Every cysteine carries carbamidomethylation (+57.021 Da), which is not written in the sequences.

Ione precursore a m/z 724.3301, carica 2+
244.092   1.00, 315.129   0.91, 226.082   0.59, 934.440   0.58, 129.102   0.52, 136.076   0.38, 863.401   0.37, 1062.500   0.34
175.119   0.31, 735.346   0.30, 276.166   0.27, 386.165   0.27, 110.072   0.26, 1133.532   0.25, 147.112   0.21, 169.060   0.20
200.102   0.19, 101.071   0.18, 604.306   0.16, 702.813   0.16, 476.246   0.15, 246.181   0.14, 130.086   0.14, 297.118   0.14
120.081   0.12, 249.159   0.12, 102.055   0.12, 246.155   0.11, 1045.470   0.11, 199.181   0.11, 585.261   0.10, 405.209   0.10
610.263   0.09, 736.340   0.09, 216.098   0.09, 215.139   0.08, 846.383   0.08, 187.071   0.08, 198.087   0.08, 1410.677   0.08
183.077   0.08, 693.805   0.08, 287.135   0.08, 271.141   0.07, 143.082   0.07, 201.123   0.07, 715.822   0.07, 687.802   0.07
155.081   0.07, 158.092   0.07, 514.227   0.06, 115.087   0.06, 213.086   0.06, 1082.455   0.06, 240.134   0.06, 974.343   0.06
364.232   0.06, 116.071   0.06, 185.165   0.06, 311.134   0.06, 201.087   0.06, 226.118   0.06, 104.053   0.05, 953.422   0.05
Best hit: [+42.0106]-GSGAAQAQMQAETR (prob. 99%)
Theoretical neutral mass: 1446.6521 Da | Precursor mass error: -4.5 ppm | Intensity explained: 68% | Protein: Neurofilament heavy polypeptide (NEFH, P12036) | Position in protein: 247-260 | Species: Homo sapiens | Order taken from the database: G1-S2
Ions assigned:
101.07  immonium Q
102.06  immonium E
104.05  immonium M
115.09  internal-AA-CO
143.08  internal-AA
158.09  y1-NH3
169.06  b2-H2O
175.12  y1
183.08  internal-AE-H2O
187.07  b2
200.10  internal-AQ
201.09  internal-AE
216.10  a3
226.08  b3-H2O
244.09  b3
271.14  internal-AAQ
276.17  y2
287.14  a4
297.12  b4-H2O
315.13  b4
386.17  b5
405.21  y3
476.25  y4
514.23  b6
585.26  b7
604.31  y5
715.82  p-NH3^2
735.35  y6
846.38  y7-NH3
863.40  y7
934.44  y8
1045.47  y9-NH3
1062.50  y9
1133.53  y10

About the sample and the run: The analysed material came from Homo sapiens. The fragmentation method was HCD.